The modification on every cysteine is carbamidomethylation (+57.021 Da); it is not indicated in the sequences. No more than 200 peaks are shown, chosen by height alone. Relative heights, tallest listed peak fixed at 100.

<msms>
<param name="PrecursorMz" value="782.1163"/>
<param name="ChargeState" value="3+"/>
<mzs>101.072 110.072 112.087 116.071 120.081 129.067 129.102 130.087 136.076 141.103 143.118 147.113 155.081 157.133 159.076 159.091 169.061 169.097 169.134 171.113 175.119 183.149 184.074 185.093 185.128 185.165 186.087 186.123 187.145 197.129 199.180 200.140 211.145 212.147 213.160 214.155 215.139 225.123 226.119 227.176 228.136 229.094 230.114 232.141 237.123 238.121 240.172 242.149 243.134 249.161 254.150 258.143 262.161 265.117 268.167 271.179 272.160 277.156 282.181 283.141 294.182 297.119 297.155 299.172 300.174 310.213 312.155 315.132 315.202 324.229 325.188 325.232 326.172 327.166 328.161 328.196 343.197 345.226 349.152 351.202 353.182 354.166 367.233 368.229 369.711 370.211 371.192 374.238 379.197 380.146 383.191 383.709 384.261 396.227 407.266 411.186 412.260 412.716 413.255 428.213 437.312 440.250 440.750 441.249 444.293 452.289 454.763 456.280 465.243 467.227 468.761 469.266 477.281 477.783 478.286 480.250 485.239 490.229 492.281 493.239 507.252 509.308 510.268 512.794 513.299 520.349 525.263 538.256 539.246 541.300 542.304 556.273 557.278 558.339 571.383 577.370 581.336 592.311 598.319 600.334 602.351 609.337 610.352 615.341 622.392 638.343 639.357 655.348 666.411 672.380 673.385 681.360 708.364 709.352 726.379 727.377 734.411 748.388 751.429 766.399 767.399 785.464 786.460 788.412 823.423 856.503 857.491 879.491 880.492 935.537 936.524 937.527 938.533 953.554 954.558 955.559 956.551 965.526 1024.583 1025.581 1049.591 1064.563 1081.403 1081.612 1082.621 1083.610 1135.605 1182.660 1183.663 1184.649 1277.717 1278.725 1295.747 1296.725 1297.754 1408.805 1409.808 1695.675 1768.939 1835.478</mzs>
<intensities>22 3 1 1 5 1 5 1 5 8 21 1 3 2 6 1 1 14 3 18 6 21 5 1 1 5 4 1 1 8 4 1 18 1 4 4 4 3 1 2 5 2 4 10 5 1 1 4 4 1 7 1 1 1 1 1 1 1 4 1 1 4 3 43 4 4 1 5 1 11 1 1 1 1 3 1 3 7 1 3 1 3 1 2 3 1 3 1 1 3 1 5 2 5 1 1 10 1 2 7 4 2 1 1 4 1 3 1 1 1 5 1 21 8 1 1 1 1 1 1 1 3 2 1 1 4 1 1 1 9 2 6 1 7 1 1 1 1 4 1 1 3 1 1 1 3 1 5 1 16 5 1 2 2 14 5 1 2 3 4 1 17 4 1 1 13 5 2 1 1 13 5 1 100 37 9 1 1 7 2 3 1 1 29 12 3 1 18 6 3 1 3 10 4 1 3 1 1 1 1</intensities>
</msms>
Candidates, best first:
1. AVQIEGQPIILTGAPALNNVLGR, 99%
Modified residues: none
Precursor error: -0.2 ppm
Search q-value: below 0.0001
Protein match: Acetyl-CoA carboxylase (NCU08535, Q7SBL5)
Location: 1769-1791
Organism: Neurospora crassa
Measured neutral mass: 2343.327 Da
Fragment ions: 175.119 [y1]; 232.141 [y2]; 345.226 [y3]; 444.293 [y4]; 558.339 [y5]; 672.380 [y6]; 785.464 [y7]; 856.503 [y8]; 953.554 [y9]; 477.281 [y9++]; 1024.583 [y10]; 512.794 [y10++]; 1081.612 [y11]; 1182.660 [y12]; 1295.747 [y13]; 171.113 [b2]; 299.172 [b3]; 412.260 [b4]; 541.300 [b5]; 598.319 [b6]; 726.379 [b7]; 936.524 [b9]; 1049.591 [b10]; 328.196 [y3-NH3]; 655.348 [y6-NH3]; 1278.725 [y13-NH3]; 708.364 [b7-H2O]; 709.352 [b7-NH3]; 143.118 [a2]; 271.179 [a3]; 384.261 [a4]; 129.067 [internal-GA]; 141.103 [internal-AP-CO]; 157.133 [internal-AL-CO]; 159.076 [internal-TG]; 169.097 [internal-AP]; 183.149 [internal-PI-CO]; 185.128 [internal-AL]; 185.165 [internal-VL-CO]; 186.087 [internal-GQ]; 187.145 [internal-LT-CO]; 197.129 [internal-LT-H2O]; 199.180 [internal-II-CO]; 200.140 [internal-VQ-CO]; 211.145 [internal-PI]; 213.160 [internal-VL]; 214.155 [internal-QI-CO]; 215.139 [internal-LT]; 225.123 [internal-IE-H2O]; 226.119 [internal-QP]; 227.176 [internal-II]; 228.136 [internal-VQ]; 229.094 [internal-NN]; 230.114 [internal-TGA]; 242.149 [internal-QI]; 243.134 [internal-IE]; 254.150 [internal-LTG-H2O]; 272.160 [internal-LTG]; 282.181 [internal-PAL]; 283.141 [internal-GQP]; 297.119 [internal-EGQ-H2O]; 297.155 [internal-GAPA]; 315.132 [internal-EGQ]; 324.229 [internal-PII]; 327.166 [internal-TGAP]; 328.161 [internal-NNV]; 343.197 [internal-LTGA]; 353.182 [internal-QIE-H2O]; 371.192 [internal-QIE]; 396.227 [internal-GQPI]; 428.213 [internal-QIEG]; 437.312 [internal-PIIL]; 441.249 [internal-LNNV]; 452.289 [internal-QPII]; 510.268 [internal-PALNN]; 609.337 [internal-PALNNV]; 101.072 [imm. Q]; 112.087 [imm. R-NH3]; 212.147 [internal-PI iso1]; 300.174 [b3 iso1]; 325.232 [internal-PII iso1]; 477.783 [y9++ iso1]; 478.286 [y9++ iso2]; 513.299 [y10++ iso1]; 542.304 [b5 iso1]; 673.385 [y6 iso1]; 727.377 [b7 iso1]; 937.527 [b9 iso1]; 938.533 [b9 iso2]; 954.558 [y9 iso1]; 955.559 [y9 iso2]; 1025.581 [y10 iso1]; 1082.621 [y11 iso1]; 1183.663 [y12 iso1]

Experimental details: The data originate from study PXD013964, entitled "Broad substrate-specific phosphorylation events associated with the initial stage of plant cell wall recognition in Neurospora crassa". Sample origin: Neurospora crassa. The sample: strain: FGSC 2489; genotype: wild type; medium: Vogel's salts, pre-grown on 2% sucrose; treatment: D-galacturonic acid + L-rhamnose; dose: 1 mM each; time: 2 minute. The enzyme used for digestion was trypsin. Analysis was carried out on Q Exactive.